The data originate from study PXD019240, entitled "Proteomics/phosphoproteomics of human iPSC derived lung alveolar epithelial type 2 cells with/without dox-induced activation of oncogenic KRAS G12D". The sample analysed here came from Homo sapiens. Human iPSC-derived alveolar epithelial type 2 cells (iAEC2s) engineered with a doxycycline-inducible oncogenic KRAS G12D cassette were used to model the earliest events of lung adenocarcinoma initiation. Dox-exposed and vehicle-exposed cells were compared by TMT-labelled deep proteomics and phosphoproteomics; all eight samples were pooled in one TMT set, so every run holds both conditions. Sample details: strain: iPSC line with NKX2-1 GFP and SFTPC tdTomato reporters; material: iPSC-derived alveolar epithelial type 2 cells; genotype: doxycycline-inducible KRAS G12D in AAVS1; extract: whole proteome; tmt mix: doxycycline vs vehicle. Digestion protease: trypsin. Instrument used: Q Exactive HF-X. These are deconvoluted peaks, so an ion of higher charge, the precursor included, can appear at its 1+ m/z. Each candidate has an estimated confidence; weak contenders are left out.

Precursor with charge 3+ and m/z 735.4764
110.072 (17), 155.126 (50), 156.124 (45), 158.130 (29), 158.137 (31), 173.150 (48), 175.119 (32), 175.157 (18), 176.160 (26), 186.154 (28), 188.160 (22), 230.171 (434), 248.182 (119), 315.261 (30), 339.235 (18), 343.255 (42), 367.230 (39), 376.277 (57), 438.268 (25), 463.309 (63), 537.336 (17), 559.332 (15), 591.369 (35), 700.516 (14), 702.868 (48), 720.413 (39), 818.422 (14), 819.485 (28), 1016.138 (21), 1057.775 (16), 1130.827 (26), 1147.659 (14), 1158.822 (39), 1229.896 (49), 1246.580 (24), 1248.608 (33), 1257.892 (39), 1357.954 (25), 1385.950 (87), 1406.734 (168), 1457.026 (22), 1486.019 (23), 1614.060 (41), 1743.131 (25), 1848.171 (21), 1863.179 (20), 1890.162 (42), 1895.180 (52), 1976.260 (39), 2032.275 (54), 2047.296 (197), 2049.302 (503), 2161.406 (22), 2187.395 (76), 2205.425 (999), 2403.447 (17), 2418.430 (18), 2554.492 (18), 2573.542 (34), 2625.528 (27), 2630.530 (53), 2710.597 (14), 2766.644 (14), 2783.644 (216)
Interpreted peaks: cleaved tag at 230.171, a1+ at 315.261, b1+ at 343.255, y1+ at 376.277, y2+ at 463.309, y3+ at 591.369, b2+ at 700.516, y4+ at 720.413, y5+ at 819.485, b3+ at 1057.775, a4+ at 1130.827, y8+ at 1147.659, b4+ at 1158.822, a5+ at 1229.896, b5+ at 1257.892, a6+ at 1357.954, b6+ at 1385.950, b8+ at 1614.060
Proposed peptide: [TMT6plex]-IK[TMT6plex]K[TMT6plex]TVQVEQSK[TMT6plex]
Confidence in the match: 90%
Mods: a TMT 6/10/11-plex tag on the N-terminus, a TMT 6/10/11-plex tag on K2, a TMT 6/10/11-plex tag on K3 and a TMT 6/10/11-plex tag on K11; Theoretical neutral mass: 2203.4075 Da; Bonds covered: 10 of 10; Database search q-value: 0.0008; Precursor neutral mass: 2203.407 Da; Order taken from the database: none